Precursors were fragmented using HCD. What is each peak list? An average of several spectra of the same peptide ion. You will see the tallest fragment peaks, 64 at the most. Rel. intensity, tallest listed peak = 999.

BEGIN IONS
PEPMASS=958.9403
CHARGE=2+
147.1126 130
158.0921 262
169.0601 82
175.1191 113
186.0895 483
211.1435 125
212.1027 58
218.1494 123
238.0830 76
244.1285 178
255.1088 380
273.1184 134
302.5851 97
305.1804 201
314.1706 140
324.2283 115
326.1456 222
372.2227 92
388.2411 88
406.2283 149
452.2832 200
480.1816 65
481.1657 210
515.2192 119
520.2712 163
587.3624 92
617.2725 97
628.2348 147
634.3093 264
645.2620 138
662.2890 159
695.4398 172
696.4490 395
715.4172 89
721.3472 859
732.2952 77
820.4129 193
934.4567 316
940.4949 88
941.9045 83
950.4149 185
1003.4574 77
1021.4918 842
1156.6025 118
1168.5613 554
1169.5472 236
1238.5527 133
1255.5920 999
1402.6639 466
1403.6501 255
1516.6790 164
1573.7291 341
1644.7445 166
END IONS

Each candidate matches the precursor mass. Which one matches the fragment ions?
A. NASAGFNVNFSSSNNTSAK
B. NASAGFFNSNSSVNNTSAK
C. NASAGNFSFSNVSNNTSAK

C: NASAGNFSFSNVSNNTSAK.

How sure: almost certain, 99%
Fragment ions: 1255.5920 y12, 721.3472 y7, 1021.4918 y10, 1168.5613 y11, 186.0895 b2, 1402.6639 y13, 255.1088 b3-H2O, 1573.7291 y15, 934.4567 y9, 634.3093 y6, 158.0921 a2, 1403.6501 y13 iso1, 1169.5472 y11 iso1, 326.1456 b4-H2O, 305.1804 y3, 820.4129 y8, 950.4149 parent-NH3^2+, 1644.7445 y16, 1516.6790 y14, 520.2712 y5, 662.2890 b7, 406.2283 y4, 645.2620 b7-NH3, 273.1184 b3, 1238.5527 y12-NH3, 147.1126 y1, 218.1494 y2, 515.2192 b6, 169.0601 b2-NH3, 732.2952 b8-NH3